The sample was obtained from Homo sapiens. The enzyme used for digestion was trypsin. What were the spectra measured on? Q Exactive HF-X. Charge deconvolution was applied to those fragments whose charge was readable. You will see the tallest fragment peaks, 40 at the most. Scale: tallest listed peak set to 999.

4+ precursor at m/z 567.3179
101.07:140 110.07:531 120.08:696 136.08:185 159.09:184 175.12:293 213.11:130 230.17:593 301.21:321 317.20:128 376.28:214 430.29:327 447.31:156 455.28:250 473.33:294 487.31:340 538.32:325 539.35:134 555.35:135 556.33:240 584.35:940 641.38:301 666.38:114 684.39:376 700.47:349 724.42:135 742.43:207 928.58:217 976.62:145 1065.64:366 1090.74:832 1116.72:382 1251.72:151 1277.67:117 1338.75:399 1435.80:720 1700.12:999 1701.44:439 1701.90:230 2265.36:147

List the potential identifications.
[TMT6plex]-APGTQFPSWHLDK[TMT6plex]APR [high, 99%]

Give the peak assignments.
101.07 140 Q immonium
110.07 531 H immonium
120.08 696 F immonium
136.08 185 ?
159.09 184 W immonium
175.12 293 y1
213.11 130 ?
230.17 593 whole tag
301.21 321 b1
317.20 128 ?
376.28 214 ?
430.29 327 ?
447.31 156 ?
455.28 250 b3
473.33 294 ?
487.31 340 ?
538.32 325 b4-H2O
539.35 134 ?
555.35 135 ?
556.33 240 b4
584.35 940 ?
641.38 301 internal-DK[TMT6plex]AP
666.38 114 b5-H2O
684.39 376 b5
700.47 349 y4
724.42 135 ?
742.43 207 ?
928.58 217 y6
976.62 145 ?
1065.64 366 y7
1090.74 832 ?
1116.72 382 ?
1251.72 151 y8
1277.67 117 ?
1338.75 399 y9
1435.80 720 y10
1700.12 999 ?
1701.44 439 ?
1701.90 230 ?
2265.36 147 ?

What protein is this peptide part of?
Kinesin light chain 3 (KLC3, Q6P597), residues 477 to 492.

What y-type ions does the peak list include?
y1, y4, y6, y7, y8, y9 and y10.